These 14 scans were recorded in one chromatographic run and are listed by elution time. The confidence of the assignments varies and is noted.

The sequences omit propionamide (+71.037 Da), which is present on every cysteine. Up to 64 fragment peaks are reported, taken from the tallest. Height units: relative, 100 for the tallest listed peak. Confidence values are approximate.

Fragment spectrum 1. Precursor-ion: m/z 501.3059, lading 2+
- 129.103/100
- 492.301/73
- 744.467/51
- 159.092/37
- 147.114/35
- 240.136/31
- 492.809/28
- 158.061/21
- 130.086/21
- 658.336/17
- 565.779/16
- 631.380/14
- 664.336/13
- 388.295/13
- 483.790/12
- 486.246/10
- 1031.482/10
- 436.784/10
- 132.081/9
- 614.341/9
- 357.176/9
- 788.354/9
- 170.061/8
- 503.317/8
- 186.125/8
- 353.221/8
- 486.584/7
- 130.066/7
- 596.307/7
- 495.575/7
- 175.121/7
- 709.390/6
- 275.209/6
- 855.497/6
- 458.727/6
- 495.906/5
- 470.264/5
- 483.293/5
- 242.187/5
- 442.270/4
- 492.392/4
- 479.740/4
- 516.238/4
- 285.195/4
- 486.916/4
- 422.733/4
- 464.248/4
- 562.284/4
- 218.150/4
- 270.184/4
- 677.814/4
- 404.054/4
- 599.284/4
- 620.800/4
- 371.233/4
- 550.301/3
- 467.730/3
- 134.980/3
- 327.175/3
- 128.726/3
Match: EKLQDLKK, probability 99%
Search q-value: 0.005; Precursor neutral mass: 1000.597 Da
Identified fragments: y1 147.114, y2 275.209, y3 388.295, y4 503.317, y5 631.380, y6 744.467, y7^2 436.784, b3 371.233, b7 855.497, y1-H2O 129.103, y1-NH3 130.086, b2-H2O 240.136, b3-H2O 353.221, b5-H2O 596.307, b6-H2O 709.390, parent-H2O^2 492.301, int KL 242.187, int LQD 357.176, int LQDL 470.264

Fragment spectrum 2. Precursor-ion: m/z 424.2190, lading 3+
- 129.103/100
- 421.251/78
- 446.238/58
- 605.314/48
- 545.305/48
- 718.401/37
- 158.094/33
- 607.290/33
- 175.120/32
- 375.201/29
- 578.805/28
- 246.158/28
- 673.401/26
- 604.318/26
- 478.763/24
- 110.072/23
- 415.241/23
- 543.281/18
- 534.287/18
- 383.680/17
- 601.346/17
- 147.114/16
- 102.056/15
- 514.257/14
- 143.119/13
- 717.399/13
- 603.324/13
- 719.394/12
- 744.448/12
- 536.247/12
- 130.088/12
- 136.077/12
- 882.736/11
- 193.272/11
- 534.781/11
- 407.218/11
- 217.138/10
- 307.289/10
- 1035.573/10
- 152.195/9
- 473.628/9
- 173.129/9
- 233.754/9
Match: NAEDPAKVAAER, probability 99%
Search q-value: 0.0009; Precursor neutral mass: 1269.635 Da
Identified fragments: y1 175.120, y3 375.201, y4 446.238, y5 545.305, y6 673.401, y7 744.448, y8^2 421.251, y9^2 478.763, y10^2 543.281, y11^2 578.805, y10-H2O^2 534.287, a2 158.094, immonium E 102.056

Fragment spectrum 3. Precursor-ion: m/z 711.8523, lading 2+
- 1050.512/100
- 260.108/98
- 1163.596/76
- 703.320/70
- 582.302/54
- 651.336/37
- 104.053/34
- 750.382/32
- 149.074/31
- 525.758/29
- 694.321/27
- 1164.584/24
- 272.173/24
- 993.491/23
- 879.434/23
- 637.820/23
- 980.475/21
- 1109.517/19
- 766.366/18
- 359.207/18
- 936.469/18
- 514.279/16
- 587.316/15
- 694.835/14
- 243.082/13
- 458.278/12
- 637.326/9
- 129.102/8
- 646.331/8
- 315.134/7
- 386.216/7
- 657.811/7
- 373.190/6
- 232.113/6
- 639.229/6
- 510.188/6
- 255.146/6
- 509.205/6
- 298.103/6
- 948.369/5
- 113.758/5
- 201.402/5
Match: MQLYMTPGTPQR, probability 75%; MQLYMTPGTQPR, probability 5%; other, probability 20%
Precursor neutral mass: 1421.690 Da
Identified fragments for the leading candidate: y9 1050.512, y9^2 525.758, y10 1163.596, y10^2 582.302, y11^2 646.331, b2 260.108, b3 373.190, y11-H2O^2 637.326, y11-NH3^2 637.820, b2-NH3 243.082, a2 232.113, immonium M 104.053
Likely interfering peptide: QGEETEYEVSPR, 2+, precursor 712.32. Ions: y2 272.173, b3 315.134, y3 359.207, y4 458.278, y5 587.316, y6 750.382, y8 980.475, y9 1109.517

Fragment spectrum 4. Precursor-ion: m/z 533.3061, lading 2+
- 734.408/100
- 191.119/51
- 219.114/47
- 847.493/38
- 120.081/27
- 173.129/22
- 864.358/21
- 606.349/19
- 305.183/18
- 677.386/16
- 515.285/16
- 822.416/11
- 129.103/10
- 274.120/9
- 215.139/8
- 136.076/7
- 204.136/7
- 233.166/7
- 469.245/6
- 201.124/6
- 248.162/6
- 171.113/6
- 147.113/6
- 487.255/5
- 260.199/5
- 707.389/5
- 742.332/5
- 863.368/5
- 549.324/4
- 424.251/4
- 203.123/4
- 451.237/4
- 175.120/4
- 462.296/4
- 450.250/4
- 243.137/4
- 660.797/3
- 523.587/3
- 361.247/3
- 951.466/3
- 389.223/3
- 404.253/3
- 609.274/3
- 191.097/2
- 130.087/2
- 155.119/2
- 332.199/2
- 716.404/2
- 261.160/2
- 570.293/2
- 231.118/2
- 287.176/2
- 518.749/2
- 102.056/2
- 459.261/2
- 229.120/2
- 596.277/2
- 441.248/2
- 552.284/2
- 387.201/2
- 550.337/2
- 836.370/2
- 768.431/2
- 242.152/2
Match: AFIGAGSTITK, probability 99%
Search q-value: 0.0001; Precursor neutral mass: 1064.598 Da
Identified fragments: y1 147.113, y2 248.162, y3 361.247, y4 462.296, y5 549.324, y6 606.349, y7 677.386, y8 734.408, y9 847.493, y9^2 424.251, b2 219.114, b3 332.199, b4 389.223, y1-H2O 129.103, y1-NH3 130.087, y8-H2O 716.404, a2 191.119, int IG 171.113, int TI 215.139, int FI-CO 233.166, int IGA 242.152, int FI 261.160, immonium F 120.081

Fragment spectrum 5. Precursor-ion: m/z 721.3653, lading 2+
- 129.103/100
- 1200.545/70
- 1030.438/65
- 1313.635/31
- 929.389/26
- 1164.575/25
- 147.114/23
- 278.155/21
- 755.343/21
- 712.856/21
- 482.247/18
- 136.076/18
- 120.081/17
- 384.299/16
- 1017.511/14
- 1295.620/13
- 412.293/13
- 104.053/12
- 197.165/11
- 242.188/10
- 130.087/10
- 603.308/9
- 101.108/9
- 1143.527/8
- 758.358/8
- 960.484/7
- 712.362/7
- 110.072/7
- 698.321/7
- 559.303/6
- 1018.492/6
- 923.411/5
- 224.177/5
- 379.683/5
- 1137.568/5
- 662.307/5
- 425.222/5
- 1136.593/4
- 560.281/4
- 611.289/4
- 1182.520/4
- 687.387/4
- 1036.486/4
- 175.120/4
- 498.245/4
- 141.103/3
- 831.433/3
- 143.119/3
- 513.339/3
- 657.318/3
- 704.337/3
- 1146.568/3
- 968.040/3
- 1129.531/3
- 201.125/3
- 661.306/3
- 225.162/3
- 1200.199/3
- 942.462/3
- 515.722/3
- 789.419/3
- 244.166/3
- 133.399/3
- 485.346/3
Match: KLGITCGSEGFMK, probability 99%
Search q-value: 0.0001; Precursor neutral mass: 1440.716 Da
Identified fragments: y1 147.114, y2 278.155, y3 425.222, y4 482.247, y5 611.289, y6 698.321, y7 755.343, y8 929.389, y9 1030.438, y9^2 515.722, y10 1143.527, y11 1200.545, y12 1313.635, y12^2 657.318, b2 242.188, b4 412.293, b5 513.339, b6 687.387, b9 960.484, b10 1017.511, b11 1164.575, b12 1295.620, y1-H2O 129.103, y1-NH3 130.087, b2-H2O 224.177, b2-NH3 225.162, b11-H2O 1146.568, a1 101.108, a4 384.299, a5 485.346, parent-H2O^2 712.362, parent-NH3^2 712.856, immonium M 104.053, immonium F 120.081

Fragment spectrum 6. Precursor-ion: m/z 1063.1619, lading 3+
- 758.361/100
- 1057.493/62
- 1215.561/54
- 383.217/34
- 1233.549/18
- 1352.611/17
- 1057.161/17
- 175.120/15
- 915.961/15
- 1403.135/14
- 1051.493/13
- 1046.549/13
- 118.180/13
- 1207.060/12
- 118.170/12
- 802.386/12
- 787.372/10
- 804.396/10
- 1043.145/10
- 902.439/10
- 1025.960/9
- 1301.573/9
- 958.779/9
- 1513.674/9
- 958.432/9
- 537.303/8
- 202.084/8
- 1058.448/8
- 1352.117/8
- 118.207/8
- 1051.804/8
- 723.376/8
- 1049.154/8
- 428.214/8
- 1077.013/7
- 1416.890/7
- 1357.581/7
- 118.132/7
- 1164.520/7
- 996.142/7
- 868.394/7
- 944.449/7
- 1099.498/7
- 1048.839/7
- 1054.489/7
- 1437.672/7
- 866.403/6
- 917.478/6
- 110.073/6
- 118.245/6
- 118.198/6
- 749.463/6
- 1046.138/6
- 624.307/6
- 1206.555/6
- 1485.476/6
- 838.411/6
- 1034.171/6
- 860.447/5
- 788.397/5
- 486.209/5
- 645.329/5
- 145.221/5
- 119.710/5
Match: SNLGLTHHMFGRDHAGVGTYYDPYDAHR, probability 90%
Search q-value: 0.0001; Precursor neutral mass: 3186.464 Da
Identified fragments: y1 175.120, y3 383.217, y6 758.361, y11 1357.581, y13 1513.674, y20^2 1164.520, y22^2 1301.573, y23^2 1352.117, y26^3 996.142, b2 202.084, b7 723.376, b8 860.447, b14^2 802.386, b16^2 866.403, b17^2 915.961, b18^2 944.449, b22^2 1215.561, b25^2 1403.135, b22-H2O^2 1206.555, b22-NH3^2 1207.060, parent-H2O^3 1057.161, parent-NH3^3 1057.493, immonium H 110.073, y23^2 iso1 1352.611

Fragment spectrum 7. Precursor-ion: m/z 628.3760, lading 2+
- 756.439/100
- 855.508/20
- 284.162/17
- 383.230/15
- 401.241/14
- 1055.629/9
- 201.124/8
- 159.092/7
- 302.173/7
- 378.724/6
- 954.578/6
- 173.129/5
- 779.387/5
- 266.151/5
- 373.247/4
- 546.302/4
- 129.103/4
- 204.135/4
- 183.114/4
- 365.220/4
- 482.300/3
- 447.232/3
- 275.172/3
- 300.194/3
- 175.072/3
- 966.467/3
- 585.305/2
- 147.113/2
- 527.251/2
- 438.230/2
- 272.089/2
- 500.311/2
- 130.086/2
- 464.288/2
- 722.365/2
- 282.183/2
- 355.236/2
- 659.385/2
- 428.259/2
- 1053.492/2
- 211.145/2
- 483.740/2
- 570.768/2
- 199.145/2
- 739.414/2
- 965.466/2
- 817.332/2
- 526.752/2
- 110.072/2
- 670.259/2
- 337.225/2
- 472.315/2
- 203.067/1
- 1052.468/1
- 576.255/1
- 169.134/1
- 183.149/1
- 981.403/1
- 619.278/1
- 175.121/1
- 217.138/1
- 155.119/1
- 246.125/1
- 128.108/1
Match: VTTVVPIVGAGSR, probability 99%
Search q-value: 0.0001; Precursor neutral mass: 1254.737 Da
Identified fragments: y1 175.121, y5 447.232, y6 546.302, y7 659.385, y8 756.439, y8^2 378.724, y9 855.508, y9^2 428.259, y10 954.578, y11 1055.629, b2 201.124, b3 302.173, b4 401.241, b5 500.311, y8-NH3 739.414, b2-H2O 183.114, b3-H2O 284.162, b4-H2O 383.230, b5-H2O 482.300, a2 173.129, a4 373.247, a5 472.315, int PI-CO 183.149, int VV 199.145, int PI 211.145, int TVV-H2O 282.183, int TVV 300.194

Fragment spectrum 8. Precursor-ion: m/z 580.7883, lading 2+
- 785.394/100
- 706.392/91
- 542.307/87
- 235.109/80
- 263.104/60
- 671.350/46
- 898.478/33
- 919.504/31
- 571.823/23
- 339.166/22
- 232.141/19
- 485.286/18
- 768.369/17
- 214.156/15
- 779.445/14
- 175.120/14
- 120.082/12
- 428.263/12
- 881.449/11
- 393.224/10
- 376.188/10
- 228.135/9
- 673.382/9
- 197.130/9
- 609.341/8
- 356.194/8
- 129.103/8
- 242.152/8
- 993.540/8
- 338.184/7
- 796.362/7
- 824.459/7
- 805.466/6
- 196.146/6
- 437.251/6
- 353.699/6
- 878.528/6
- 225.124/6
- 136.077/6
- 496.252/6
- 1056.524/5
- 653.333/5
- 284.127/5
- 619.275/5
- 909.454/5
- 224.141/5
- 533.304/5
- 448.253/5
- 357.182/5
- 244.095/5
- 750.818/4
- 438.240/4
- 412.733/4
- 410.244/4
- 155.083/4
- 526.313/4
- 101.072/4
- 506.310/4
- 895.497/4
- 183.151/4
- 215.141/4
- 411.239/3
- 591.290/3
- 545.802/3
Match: DFLNEGGPVGR, probability 90%
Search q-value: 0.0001; Precursor neutral mass: 1159.562 Da
Identified fragments: y1 175.120, y2 232.141, y4 428.263, y5 485.286, y6 542.307, y7 671.350, y8 785.394, y9 898.478, b2 263.104, b3 376.188, b5 619.275, y4-NH3 411.239, y8-NH3 768.369, y9-NH3 881.449, a2 235.109, int GP 155.083, int PV 197.130, int LN 228.135, int NE 244.095, int LNE-H2O 339.166, int LNE 357.182, immonium F 120.082

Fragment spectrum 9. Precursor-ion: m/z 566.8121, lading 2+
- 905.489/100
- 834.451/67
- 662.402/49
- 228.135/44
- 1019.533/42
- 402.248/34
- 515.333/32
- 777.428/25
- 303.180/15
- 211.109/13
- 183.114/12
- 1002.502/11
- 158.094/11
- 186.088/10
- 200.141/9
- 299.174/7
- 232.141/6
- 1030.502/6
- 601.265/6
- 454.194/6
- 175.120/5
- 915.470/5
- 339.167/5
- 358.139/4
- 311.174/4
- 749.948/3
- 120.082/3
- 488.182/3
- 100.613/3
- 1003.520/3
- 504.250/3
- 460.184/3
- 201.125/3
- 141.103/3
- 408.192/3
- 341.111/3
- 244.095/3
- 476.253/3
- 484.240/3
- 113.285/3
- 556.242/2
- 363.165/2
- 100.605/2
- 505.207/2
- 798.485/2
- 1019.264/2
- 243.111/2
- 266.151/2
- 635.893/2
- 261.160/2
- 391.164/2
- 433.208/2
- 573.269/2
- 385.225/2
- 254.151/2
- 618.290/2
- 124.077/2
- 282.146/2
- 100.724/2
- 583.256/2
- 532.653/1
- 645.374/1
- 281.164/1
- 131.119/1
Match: INAGDFIVAGR, probability 99%
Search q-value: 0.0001; Precursor neutral mass: 1131.610 Da
Identified fragments: y1 175.120, y2 232.141, y3 303.180, y4 402.248, y5 515.333, y6 662.402, y7 777.428, y8 834.451, y9 905.489, y10 1019.533, b2 228.135, b3 299.174, b6 618.290, y1-NH3 158.094, y4-NH3 385.225, y6-NH3 645.374, y10-NH3 1002.502, b2-NH3 211.109, b3-H2O 281.164, b3-NH3 282.146, b4-NH3 339.167, b5-NH3 454.194, b6-NH3 601.265, a2 200.141, int NA 186.088, int NAG 243.111, int AGD 244.095, int FI 261.160, int NAGD 358.139, int AGDF 391.164, int GDFI 433.208, immonium F 120.082

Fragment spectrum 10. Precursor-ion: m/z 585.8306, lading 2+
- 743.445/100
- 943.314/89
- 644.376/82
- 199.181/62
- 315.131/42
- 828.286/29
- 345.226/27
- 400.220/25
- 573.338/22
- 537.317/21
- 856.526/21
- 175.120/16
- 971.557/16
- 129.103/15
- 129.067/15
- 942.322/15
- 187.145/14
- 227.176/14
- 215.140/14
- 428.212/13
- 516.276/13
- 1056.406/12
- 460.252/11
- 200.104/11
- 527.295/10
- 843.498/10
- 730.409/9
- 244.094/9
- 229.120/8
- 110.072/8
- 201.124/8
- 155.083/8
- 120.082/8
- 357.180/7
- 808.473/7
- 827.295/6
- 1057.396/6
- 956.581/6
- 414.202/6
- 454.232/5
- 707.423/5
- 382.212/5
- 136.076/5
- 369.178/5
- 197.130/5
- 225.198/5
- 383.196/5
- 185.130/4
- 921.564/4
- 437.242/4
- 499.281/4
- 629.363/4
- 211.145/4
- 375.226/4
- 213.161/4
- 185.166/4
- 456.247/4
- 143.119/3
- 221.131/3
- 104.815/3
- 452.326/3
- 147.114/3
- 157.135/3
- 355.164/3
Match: AGADIVAIDGLR, probability 99%
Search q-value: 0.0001; Precursor neutral mass: 1169.647 Da
Identified fragments: y1 175.120, y3 345.226, y4 460.252, y5 573.338, y6 644.376, y7 743.445, y8 856.526, y9 971.557, b2 129.067, b3 200.104, b4 315.131, b5 428.212, a5 400.220, int AI-CO 157.135, int AI 185.130, int IV-CO 185.166, int DI-CO 201.124, int IV 213.161, int DI 229.120, int GAD 244.094, int GADI 357.180

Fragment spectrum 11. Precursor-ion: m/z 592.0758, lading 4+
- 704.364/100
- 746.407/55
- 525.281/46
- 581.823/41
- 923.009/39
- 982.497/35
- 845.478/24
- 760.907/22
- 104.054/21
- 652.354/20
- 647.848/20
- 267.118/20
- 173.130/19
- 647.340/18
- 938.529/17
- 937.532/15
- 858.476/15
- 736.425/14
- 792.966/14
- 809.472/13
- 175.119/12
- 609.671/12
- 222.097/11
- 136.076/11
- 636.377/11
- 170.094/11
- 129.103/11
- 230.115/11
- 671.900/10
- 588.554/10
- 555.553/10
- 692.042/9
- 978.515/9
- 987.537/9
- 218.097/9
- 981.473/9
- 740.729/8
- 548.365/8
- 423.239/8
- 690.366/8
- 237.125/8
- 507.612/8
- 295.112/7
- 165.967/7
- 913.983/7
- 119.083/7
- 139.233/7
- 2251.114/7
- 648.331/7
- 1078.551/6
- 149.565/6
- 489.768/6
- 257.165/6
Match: RRPEPNVAEIMNIVGDIEGKK, probability 90%
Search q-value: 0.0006; Precursor neutral mass: 2364.274 Da
Identified fragments: y7 746.407, y8 845.478, y8^2 423.239, y18^2 978.515, b9^2 525.281, b10^2 581.823, b11^2 647.340, b12^2 704.364, b13^2 760.907, b13^3 507.612, y1-H2O 129.103, immonium M 104.054, b11^2 iso1 647.848

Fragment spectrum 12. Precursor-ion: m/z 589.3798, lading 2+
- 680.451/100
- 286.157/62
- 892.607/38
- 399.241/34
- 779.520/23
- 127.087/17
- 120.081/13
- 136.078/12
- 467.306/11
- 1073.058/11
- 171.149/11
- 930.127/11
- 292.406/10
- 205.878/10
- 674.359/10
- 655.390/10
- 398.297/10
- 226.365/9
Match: VWLVPVPVLR, probability 90%
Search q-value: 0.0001; Precursor neutral mass: 1176.745 Da
Identified fragments: y6 680.451, y7 779.520, y8 892.607, b2 286.157, b3 399.241, y4-NH3 467.306

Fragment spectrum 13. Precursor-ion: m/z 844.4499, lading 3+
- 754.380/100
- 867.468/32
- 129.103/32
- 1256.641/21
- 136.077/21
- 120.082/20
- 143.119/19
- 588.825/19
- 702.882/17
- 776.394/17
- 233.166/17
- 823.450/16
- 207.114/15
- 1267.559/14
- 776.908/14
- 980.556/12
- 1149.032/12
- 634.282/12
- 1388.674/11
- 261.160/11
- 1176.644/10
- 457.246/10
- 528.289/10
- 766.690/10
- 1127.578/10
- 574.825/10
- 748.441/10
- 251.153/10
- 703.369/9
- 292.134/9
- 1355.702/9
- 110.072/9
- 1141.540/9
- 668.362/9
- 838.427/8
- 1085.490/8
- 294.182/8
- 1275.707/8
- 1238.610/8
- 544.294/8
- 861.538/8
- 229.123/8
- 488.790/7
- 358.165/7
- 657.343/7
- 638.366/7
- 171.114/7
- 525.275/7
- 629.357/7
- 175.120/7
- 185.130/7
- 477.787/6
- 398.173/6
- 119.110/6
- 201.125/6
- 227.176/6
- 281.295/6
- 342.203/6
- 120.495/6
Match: HIGKQALLDEAVEM(ox)LIPEAYFK, probability 99%
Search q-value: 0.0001; Precursor neutral mass: 2530.328 Da
Identified fragments: y2 294.182, y3 457.246, y3^2 229.123, y4 528.289, y6 754.380, y7 867.468, y8 980.556, y9 1127.578, y10 1256.641, y11 1355.702, b2 251.153, b7 748.441, b8 861.538, b9^2 488.790, b11 1176.644, b11^2 588.825, b12 1275.707, b12^2 638.366, b13^2 702.882, b14^2 776.394, y1-H2O 129.103, y10-H2O 1238.610, b10-H2O^2 544.294, b12-H2O^2 629.357, parent-H2O^3 838.427, int IG-CO 143.119, int IG 171.114, int AL 185.130, int LL 227.176, int LLD 342.203, int LDE 358.165, immonium H 110.072, immonium F 120.082, immonium Y 136.077

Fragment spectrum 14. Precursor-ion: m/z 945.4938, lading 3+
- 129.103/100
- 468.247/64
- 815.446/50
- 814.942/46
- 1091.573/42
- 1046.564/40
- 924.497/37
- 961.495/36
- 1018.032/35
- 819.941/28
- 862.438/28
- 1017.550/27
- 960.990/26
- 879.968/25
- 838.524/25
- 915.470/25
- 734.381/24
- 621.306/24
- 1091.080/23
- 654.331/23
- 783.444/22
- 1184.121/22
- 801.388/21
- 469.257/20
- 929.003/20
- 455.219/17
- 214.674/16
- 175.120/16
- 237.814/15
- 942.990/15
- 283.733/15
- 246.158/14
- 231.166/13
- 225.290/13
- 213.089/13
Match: (pyro)-QIKDWFIYEPDLEKAIQLGM(ox)ELR, probability 90%
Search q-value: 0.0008; Precursor neutral mass: 2833.460 Da
Identified fragments: y1 175.120, y5 621.306, y6 734.381, y7 862.438, y9 1046.564, y14^2 814.942, y16^2 960.990, y17^2 1017.550, y18^2 1091.080, y19^2 1184.121, b4 468.247, b5 654.331, b6 801.388, int EPDL 455.219, y14^2 iso1 815.446, y16^2 iso1 961.495, y18^2 iso1 1091.573

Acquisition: Taxon: Desulfofundulus sp. TPOSR. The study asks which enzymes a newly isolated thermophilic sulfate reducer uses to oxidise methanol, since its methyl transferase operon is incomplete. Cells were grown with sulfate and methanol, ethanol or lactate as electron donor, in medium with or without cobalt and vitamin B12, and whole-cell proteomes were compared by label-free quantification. The sample: strain: TPOSR (DSM 110707); genome: GCF_011393055.1; material: cells; treatment: lactate (20 mM) as electron donor; time: mid-exponential phase. Enzymatic digestion was performed using trypsin. Measured on Orbitrap Exploris 480 (HCD).